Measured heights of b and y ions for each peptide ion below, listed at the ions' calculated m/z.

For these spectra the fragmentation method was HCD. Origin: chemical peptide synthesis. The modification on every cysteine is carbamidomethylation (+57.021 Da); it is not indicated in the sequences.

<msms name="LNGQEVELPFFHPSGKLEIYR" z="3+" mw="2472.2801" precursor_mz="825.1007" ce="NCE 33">
<mz>175.1190 228.1343 285.1557 338.1823 413.2143 439.7584 451.2664 531.8007 542.2569 580.3090 600.3302 641.3253 673.8644 693.3930 747.3986 770.3679 795.9250 821.4880 852.4670 878.5094 883.4520 916.9883 965.5414 966.5225 1031.0438 1062.5942 1095.0731 1123.5839 1127.5731 1180.6053 1199.6531 1346.7216 1493.7899 1590.8428 1703.9268 1832.9694</mz>
<I>11 31 27 4 5 1 10 13 4 4 16 1 8 5 4 2 78 1 24 5 1 19 8 22 12 100 2 6 1 1 21 7 3 18 1 1</I>
<ion>"y1+" "b2+" "b3+" "y2+" "b4+" "y7++" "y3+" "y9++" "b5+" "y4+" "y10++" "b6+" "y11++" "y5+" "y12++" "b7+" "y13++" "y6+" "y14++" "y7+" "b8+" "y15++" "y8+" "y16++" "y17++" "y9+" "y18++" "y19++" "b10+" "y20++" "y10+" "y11+" "y12+" "y13+" "y14+" "y15+"</ion>
</msms>

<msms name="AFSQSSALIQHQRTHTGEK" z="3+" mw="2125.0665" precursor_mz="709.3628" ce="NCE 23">
<mz>147.1128 219.1128 306.1448 547.2785 667.8499 724.3918 759.9104 803.4265 846.9319 846.9424 910.9717 954.4877 990.4877</mz>
<I>2 18 6 7 4 9 11 30 57 57 18 100 4</I>
<ion>"y1+" "b2+" "b3+" "y9++" "y11++" "y12++" "y13++" "y14++" "b15++" "y15++" "y16++" "y17++" "b18++"</ion>
</msms>

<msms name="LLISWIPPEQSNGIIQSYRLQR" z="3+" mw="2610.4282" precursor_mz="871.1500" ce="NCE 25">
<mz>175.1190 227.1754 340.2595 427.2915 613.3708 726.4549 781.9235 846.4448 894.9712 943.4976 1000.0396 1093.0792 1136.5953 1193.1373</mz>
<I>1 6 3 2 11 7 1 1 2 100 18 5 10 4</I>
<ion>"y1+" "b2+" "b3+" "b4+" "b5+" "b6+" "y13++" "y14++" "y15++" "y16++" "y17++" "y18++" "y19++" "y20++"</ion>
</msms>

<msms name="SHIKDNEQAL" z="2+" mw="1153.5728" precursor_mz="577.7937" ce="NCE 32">
<mz>132.1019 203.1390 225.0982 331.1976 338.1823 348.1772 412.6985 466.2773 476.7278 512.2463 534.2776 581.3042 695.3471 817.4050 824.3897 930.4891 952.4483 1023.4854</mz>
<I>24 25 100 2 31 4 14 3 30 20 2 6 9 13 20 17 18 8</I>
<ion>"y1+" "y2+" "b2+" "y3+" "b3+" "b6++" "b7++" "b4+" "b8++" "b9++" "y9++" "b5+" "b6+" "y7+" "b7+" "y8+" "b8+" "b9+"</ion>
</msms>

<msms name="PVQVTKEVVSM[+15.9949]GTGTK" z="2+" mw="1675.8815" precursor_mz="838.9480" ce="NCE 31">
<mz>147.1128 197.1284 305.1819 325.1870 424.2554 463.2511 525.3031 653.3981 697.3185 740.8875 782.4407 790.4216 796.3869 881.5091 895.4553 980.5775 1024.4979 1152.5929 1253.6406 1352.7090</mz>
<I>6 13 10 100 41 12 23 12 27 36 12 23 21 10 9 11 43 12 46 11</I>
<ion>"y1+" "b2+" "y3+" "b3+" "b4+" "y5+" "b5+" "b6+" "y7+" "y14++" "b7+" "y15++" "y8+" "b8+" "y9+" "b9+" "y10+" "y11+" "y12+" "y13+"</ion>
</msms>

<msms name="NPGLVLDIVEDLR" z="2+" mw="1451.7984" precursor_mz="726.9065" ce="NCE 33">
<mz>175.1190 212.1030 269.1244 288.2030 382.2085 403.2299 481.2769 532.2725 594.3610 631.3409 669.8850 709.3879 744.4250 822.4720 859.4520 972.5360 1071.6045 1165.6100 1184.6885 1241.7100</mz>
<I>8 51 42 65 32 8 15 9 4 21 17 11 29 2 56 100 74 1 22 21</I>
<ion>"y1+" "b2+" "b3+" "y2+" "b4+" "y3+" "b5+" "y4+" "b6+" "y5+" "y12++" "b7+" "y6+" "b8+" "y7+" "y8+" "y9+" "b11+" "y10+" "y11+"</ion>
</msms>

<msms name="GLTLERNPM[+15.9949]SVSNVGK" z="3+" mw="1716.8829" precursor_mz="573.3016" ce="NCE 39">
<mz>147.1128 152.1050 171.1128 204.1343 272.1605 303.2027 417.2456 467.7368 504.2776 514.2871 602.8088 603.3461 667.3301 670.3882 690.3781 723.8721 774.3959 784.4312 837.4135 934.4662</mz>
<I>31 4 46 100 31 33 14 13 40 3 6 12 23 11 31 8 11 25 6 4</I>
<ion>"y1+" "y3++" "b2+" "y2+" "b3+" "y3+" "y4+" "y9++" "y5+" "b5+" "y11++" "y6+" "y12++" "b6+" "y7+" "y13++" "y14++" "b7+" "y8+" "y9+"</ion>
</msms>

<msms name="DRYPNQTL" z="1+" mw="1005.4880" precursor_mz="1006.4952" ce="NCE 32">
<mz>132.1019 272.1353 361.2082 435.1987 572.3038 646.2944 735.3672 774.3529 875.4006 891.4683</mz>
<I>3 18 4 18 37 7 18 4 8 100</I>
<ion>"y1+" "b2+" "y3+" "b3+" "y5+" "b5+" "y6+" "b6+" "b7+" "y7+"</ion>
</msms>

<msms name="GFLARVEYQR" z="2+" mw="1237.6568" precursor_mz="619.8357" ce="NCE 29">
<mz>175.1190 205.0972 318.1812 466.2408 694.3519 773.4304 936.4938 1064.5524</mz>
<I>100 21 14 74 52 64 19 39</I>
<ion>"y1+" "b2+" "b3+" "y3+" "y5+" "b7+" "b8+" "b9+"</ion>
</msms>

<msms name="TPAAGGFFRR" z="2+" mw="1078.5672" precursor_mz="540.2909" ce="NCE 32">
<mz>175.1190 199.1077 270.1448 331.2201 341.1819 341.6928 370.2036 398.2034 405.7221 441.2407 453.2350 455.2249 478.2885 489.7670 602.2933 625.3569 682.3784 739.3998 749.3617 810.4370 881.4741 905.4628 978.5268</mz>
<I>39 22 22 1 9 1 4 2 9 20 1 5 2 100 1 2 4 17 1 13 16 14 1</I>
<ion>"y1+" "b2+" "b3+" "y2+" "b4+" "y5++" "y6++" "b5+" "y7++" "y8++" "b9++" "b6+" "y3+" "y9++" "b7+" "y4+" "y5+" "y6+" "b8+" "y7+" "y8+" "b9+" "y9+"</ion>
</msms>

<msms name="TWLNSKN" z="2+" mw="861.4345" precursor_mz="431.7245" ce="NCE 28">
<mz>133.0608 261.1557 288.1343 348.1878 381.2007 401.2183 462.2307 575.3148 730.3882 761.3940</mz>
<I>17 26 83 45 3 3 43 100 2 9</I>
<ion>"y1+" "y2+" "b2+" "y3+" "y6++" "b3+" "y4+" "y5+" "b6+" "y6+"</ion>
</msms>

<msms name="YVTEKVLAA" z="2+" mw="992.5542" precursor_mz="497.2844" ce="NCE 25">
<mz>161.0921 263.1390 274.1761 360.7000 364.1867 366.2185 373.2445 415.7527 417.2420 452.7606 493.2293 501.3395 621.3243 630.3821 720.3926 731.4298 830.4982 833.4767 904.5139</mz>
<I>13 44 2 1 3 3 1 1 1 4 1 5 2 8 6 100 7 11 5</I>
<ion>"y2+" "b2+" "y3+" "b6++" "b3+" "y7++" "y4+" "y8++" "b7++" "b8++" "b4+" "y5+" "b5+" "y6+" "b6+" "y7+" "y8+" "b7+" "b8+"</ion>
</msms>